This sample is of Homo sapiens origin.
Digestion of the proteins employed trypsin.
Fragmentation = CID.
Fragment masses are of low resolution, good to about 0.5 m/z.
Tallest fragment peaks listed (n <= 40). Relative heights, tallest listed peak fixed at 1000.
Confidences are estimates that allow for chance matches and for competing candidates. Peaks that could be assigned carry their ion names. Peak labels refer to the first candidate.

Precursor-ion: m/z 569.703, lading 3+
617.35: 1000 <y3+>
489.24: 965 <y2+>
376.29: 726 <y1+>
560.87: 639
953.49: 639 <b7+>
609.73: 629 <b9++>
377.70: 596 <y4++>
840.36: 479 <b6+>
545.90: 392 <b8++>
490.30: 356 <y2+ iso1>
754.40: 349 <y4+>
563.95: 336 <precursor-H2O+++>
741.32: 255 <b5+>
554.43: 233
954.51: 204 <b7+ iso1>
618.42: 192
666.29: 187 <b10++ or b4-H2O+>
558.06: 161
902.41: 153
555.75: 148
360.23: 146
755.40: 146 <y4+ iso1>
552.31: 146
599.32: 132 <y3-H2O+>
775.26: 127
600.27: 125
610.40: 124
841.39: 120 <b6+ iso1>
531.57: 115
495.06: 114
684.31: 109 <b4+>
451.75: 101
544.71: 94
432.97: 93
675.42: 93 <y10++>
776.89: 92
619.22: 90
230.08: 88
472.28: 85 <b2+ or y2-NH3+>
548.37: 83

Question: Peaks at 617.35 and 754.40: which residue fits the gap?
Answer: Delta = 137.05; match: histidine (H) (residue mass 137.06).

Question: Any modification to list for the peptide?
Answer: Yes, specifically a TMT 6/10/11-plex tag on the N-terminus and a TMT 6/10/11-plex tag on K11.

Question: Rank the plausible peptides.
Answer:
#1 (+229.16)-EIVIGVLHQLK(+229.16) | firm

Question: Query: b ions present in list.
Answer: b4, b5, b6, b7, b8 and b9.

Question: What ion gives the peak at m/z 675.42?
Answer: m/z 675.42, ion y10++, the last 10 residues (IVIGVLHQLK), charge 2+.

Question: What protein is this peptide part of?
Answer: Max-like protein X (MLX, Q9UH92), residues 284 to 294.

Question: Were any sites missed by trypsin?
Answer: Missed cleavages: none.